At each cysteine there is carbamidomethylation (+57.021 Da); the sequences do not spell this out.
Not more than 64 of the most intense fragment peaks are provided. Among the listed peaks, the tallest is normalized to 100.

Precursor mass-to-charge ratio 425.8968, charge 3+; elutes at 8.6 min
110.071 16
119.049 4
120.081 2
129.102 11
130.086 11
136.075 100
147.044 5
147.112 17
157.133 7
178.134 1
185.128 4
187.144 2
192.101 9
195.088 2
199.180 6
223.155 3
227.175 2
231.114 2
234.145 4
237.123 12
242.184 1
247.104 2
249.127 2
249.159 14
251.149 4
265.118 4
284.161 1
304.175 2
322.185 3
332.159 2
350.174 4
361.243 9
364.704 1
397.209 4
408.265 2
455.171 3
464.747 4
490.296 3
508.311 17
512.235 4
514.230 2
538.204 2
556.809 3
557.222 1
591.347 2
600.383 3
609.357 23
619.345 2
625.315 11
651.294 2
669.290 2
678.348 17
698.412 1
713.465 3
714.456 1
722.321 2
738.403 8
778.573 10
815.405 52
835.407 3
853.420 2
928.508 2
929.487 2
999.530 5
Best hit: YLAIHGMETLK
P(correct): 50%
Other contenders: YLAIHGMETIK (confidence 50%)
The I/L forms fit the peaks equally well.
Ion assignments, assuming the first:
110.071 16 imm(H)
119.049 4 unknown
120.081 2 unknown
129.102 11 y_1-H2O+
130.086 11 y_1-NH3+
136.075 100 imm(Y)
147.044 5 unknown
147.112 17 y_1+
157.133 7 int LA-CO
178.134 1 unknown
185.128 4 int LA
187.144 2 unknown
192.101 9 unknown
195.088 2 int HG
199.180 6 unknown
223.155 3 int IH-CO
227.175 2 unknown
231.114 2 unknown
234.145 4 unknown
237.123 12 unknown
242.184 1 y_2-H2O+
247.104 2 unknown
249.127 2 unknown
249.159 14 a_2+
251.149 4 int IH
265.118 4 unknown
284.161 1 unknown
304.175 2 unknown
322.185 3 int AIH
332.159 2 unknown
350.174 4 unknown
361.243 9 y_3+
364.704 1 unknown
397.209 4 unknown
408.265 2 unknown
455.171 3 int HGME
464.747 4 y_8++
490.296 3 unknown
508.311 17 unknown
512.235 4 unknown
514.230 2 unknown
538.204 2 unknown
556.809 3 y_10++
557.222 1 unknown
591.347 2 unknown
600.383 3 unknown
609.357 23 unknown
619.345 2 unknown
625.315 11 unknown
651.294 2 unknown
669.290 2 unknown
678.348 17 y_6+
698.412 1 unknown
713.465 3 unknown
714.456 1 unknown
722.321 2 unknown
738.403 8 unknown
778.573 10 unknown
815.405 52 y_7+
835.407 3 unknown
853.420 2 unknown
928.508 2 unknown
929.487 2 unknown
999.530 5 y_9+

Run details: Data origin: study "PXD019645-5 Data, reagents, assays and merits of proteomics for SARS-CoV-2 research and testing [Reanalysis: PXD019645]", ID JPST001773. The protease used was trypsin. The measurements were made on Orbitrap Fusion Lumos.